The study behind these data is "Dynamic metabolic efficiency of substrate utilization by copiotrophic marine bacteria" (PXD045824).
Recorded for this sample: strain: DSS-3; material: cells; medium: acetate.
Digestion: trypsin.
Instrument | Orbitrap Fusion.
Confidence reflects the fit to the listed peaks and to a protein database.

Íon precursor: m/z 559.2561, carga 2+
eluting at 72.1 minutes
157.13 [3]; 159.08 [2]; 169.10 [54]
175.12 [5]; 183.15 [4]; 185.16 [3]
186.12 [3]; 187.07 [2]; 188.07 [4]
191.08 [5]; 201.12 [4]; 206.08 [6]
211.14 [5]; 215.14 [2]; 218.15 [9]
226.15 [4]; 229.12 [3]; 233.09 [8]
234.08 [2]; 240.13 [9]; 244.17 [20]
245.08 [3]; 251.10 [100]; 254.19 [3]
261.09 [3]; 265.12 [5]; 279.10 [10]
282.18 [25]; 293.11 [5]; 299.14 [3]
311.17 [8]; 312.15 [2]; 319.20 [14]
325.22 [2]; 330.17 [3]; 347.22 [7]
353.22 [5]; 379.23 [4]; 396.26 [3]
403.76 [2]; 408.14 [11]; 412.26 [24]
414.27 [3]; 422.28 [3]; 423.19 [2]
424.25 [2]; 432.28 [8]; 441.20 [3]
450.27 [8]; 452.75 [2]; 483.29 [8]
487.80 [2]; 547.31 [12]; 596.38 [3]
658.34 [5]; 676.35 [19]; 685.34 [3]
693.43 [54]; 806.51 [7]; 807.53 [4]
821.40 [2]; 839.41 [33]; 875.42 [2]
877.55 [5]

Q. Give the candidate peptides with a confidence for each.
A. DYYEDLTAK
ID confidence: 99%

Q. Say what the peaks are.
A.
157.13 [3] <n/a>; 159.08 [2] <n/a>; 169.10 [54] <n/a>
175.12 [5] <n/a>; 183.15 [4] <n/a>; 185.16 [3] <n/a>
186.12 [3] <n/a>; 187.07 [2] <n/a>; 188.07 [4] <n/a>
191.08 [5] <n/a>; 201.12 [4] <y2-NH3>; 206.08 [6] <n/a>
211.14 [5] <n/a>; 215.14 [2] <n/a>; 218.15 [9] <y2>
226.15 [4] <n/a>; 229.12 [3] <n/a>; 233.09 [8] <n/a>
234.08 [2] <n/a>; 240.13 [9] <n/a>; 244.17 [20] <n/a>
245.08 [3] <n/a>; 251.10 [100] <a2>; 254.19 [3] <n/a>
261.09 [3] <b2-H2O>; 265.12 [5] <n/a>; 279.10 [10] <b2>
282.18 [25] <n/a>; 293.11 [5] <n/a>; 299.14 [3] <n/a>
311.17 [8] <n/a>; 312.15 [2] <n/a>; 319.20 [14] <y3>
325.22 [2] <n/a>; 330.17 [3] <y6-NH3²⁺>; 347.22 [7] <n/a>
353.22 [5] <n/a>; 379.23 [4] <n/a>; 396.26 [3] <n/a>
403.76 [2] <n/a>; 408.14 [11] <internal-YED>; 412.26 [24] <n/a>
414.27 [3] <y4-H2O>; 422.28 [3] <n/a>; 423.19 [2] <n/a>
424.25 [2] <n/a>; 432.28 [8] <y4>; 441.20 [3] <n/a>
450.27 [8] <n/a>; 452.75 [2] <n/a>; 483.29 [8] <n/a>
487.80 [2] <n/a>; 547.31 [12] <y5>; 596.38 [3] <n/a>
658.34 [5] <y6-H2O>; 676.35 [19] <y6>; 685.34 [3] <n/a>
693.43 [54] <n/a>; 806.51 [7] <n/a>; 807.53 [4] <n/a>
821.40 [2] <y7-H2O>; 839.41 [33] <y7>; 875.42 [2] <n/a>
877.55 [5] <n/a>
Likely co-fragmented peptide: AAPALPLAPAPK, 2+, precursor 558.84. Ions: 240.13: b3, 244.17: y2, 311.17: b4, 412.26: y4, 483.29: y5, 596.38: y6, 693.43: y7, 806.51: y8, 877.55: y9